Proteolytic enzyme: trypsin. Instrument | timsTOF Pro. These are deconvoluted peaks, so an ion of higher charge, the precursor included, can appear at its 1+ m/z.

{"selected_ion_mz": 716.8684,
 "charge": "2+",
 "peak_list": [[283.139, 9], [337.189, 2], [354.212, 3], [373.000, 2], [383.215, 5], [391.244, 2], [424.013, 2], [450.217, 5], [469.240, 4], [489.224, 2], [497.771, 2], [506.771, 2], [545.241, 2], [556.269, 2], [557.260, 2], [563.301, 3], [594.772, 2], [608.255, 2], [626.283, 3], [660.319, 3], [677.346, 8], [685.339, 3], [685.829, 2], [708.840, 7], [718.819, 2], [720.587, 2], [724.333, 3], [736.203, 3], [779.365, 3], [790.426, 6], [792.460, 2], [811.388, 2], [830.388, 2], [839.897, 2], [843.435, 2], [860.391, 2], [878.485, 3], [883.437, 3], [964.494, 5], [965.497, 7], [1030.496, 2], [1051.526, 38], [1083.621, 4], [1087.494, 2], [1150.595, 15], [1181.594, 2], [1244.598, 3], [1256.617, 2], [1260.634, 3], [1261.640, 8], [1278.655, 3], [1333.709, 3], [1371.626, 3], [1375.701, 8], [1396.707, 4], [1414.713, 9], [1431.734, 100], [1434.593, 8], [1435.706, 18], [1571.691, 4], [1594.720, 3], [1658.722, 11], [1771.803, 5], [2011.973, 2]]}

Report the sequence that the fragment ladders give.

The precursor has m/z 716.8684 and charge 2+, which gives a neutral mass of 1431.722 Da.

The y series is read from the C-terminus and starts from water plus a proton (19.018):
y(n) 450.217: +431.199 = a gap, not read here
y(n) 563.301: +113.084 = L/I
y(n) 677.346: +114.045 = N
y(n) 790.426: +113.080 = L/I
y(n) 964.494: +174.068 = a gap consistent with S + S
y(n) 1051.526: +87.032 = S
y(n) 1150.595: +99.069 = V
y(n) 1278.655: +128.060 = Q
y(n) 1375.701: +97.046 = P
From the last y ion up to MH+: 57.03 = G

Start at 1.007 (a proton) and follow the b series from the N-terminus:
b(n) 283.139: +282.132 = a gap, not read here
b(n) 469.240: +186.101 = possibly S + V
b(n) 556.269: +87.029 = S

The complement of y 790.426 lies 87.04 from b 556.269: S

Putting the steps together: GPQVSSSLNL<431.199>. This is not a full sequence. Mass does not tell L from I, so L stands for either.

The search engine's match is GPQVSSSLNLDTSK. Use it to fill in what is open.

431.199 Da is DTSK, whose residues add up to 431.202.
Peptide mass: 1431.721 Da (calculated).

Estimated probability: 0.99
What each peak is:
450.217	y4+
563.301	y5+
677.346	y6+
790.426	y7+
964.494	y9+
1051.526	y10+
1150.595	y11+
1278.655	y12+
1375.701	y13+
283.139	b3+
469.240	b5+
556.269	b6+
660.319	y6-NH3+
1260.634	y12-H2O+
1261.640	y12-NH3+
626.283	b7-NH3+
965.497	b10-H2O+